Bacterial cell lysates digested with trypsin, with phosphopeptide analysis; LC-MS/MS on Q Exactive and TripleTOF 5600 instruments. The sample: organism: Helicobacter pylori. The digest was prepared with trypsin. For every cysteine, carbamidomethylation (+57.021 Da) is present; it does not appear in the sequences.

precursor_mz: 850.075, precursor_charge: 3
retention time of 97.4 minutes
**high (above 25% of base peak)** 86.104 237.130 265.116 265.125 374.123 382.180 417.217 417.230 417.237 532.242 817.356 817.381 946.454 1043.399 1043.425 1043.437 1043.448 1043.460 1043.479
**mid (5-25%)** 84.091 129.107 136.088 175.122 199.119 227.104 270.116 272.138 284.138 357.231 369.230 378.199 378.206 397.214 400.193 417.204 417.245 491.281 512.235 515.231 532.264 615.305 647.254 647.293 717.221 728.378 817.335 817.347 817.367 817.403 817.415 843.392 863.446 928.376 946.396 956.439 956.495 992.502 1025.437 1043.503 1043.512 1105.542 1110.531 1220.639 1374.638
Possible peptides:
1) TYILKDEEIDATIPEGIDDQNR (prob. 99%)
PTMs: none; Matched intensity: 46%; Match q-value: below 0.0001; Organism: Helicobacter pylori; Observed mass: 2547.203 Da; Residues whose order the peaks leave open: T1-Y2, K5-E7, A11-I13, G16-I17, Q20-N21
Assignments: y1 (175.12), int PE (227.10), a2 (237.13), b2 (265.12), y2-17 (272.14), int DEE (374.12), b3 (378.21), y3-17 (400.19), y3 (417.22), b4 (491.28), int PEGID (512.24), y4-17 (515.23), y4 (532.24), y5 (647.29), y7 (817.38), y15^2 (843.39), b7 (863.45), y8-18 (928.38), y8 (946.40), y17-18^2 (956.44), b8 (992.50), y9-18 (1025.44), y9 (1043.48), b9 (1105.54), b10 (1220.64), b12-18 (1374.64)